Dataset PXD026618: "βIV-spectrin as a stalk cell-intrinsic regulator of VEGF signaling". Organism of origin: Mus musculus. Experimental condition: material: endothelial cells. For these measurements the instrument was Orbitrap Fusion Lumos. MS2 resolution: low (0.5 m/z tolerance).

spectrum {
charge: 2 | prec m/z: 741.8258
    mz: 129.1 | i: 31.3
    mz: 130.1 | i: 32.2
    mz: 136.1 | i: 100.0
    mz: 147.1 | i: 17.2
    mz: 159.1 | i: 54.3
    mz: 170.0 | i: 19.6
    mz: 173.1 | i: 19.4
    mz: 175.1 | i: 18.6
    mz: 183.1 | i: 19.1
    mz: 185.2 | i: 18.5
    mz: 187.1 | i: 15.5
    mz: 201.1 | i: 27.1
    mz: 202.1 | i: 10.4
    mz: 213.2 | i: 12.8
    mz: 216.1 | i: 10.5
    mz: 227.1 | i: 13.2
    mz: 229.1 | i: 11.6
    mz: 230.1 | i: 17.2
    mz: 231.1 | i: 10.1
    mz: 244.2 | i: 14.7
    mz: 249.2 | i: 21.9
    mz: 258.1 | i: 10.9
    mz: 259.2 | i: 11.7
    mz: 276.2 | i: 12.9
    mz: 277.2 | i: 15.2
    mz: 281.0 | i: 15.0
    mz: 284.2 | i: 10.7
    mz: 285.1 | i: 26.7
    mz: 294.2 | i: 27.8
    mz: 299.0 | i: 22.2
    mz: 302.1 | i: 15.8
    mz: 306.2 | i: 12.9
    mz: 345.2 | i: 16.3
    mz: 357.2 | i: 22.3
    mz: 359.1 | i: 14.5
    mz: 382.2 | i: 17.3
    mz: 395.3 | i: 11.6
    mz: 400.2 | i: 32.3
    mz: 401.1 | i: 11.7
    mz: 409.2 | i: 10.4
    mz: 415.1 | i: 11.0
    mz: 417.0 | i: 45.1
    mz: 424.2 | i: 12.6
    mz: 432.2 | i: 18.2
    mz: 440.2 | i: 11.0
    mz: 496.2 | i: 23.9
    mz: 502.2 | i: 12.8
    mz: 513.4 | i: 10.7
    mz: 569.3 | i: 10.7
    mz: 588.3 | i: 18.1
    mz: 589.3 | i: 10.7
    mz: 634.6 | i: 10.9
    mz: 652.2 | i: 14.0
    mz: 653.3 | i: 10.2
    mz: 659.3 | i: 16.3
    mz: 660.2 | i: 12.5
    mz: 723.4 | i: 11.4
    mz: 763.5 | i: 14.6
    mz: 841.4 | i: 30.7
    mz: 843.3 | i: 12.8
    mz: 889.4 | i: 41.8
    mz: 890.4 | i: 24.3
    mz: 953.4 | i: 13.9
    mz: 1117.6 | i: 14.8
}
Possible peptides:
#1 WDDLTEAGVSDM(ox)K, high
Modified residues: oxidation on M12; Chemical formula: C62H95N15O25S; Precursor mass error: +1.8 ppm; Intensity explained: 23%; Protein: Podocalyxin (Podxl, Q9R0M4); Location: 377-389; Taxon: Mus musculus; Neutral mass: 1481.637 Da; Stretches of unproven order: W1-D2, T5-E6, G8-V9
Matched peaks: 129.1 y1-H2O | 130.1 y1-NH3 | 147.1 y1 | 276.2 y2-H2O | 284.2 b2-H2O | 294.2 y2 | 302.1 b2 | 409.2 y3 | 417.0 b3 | 496.2 y4 | 502.2 a4 | 652.2 y6 | 723.4 y7 | 953.4 y9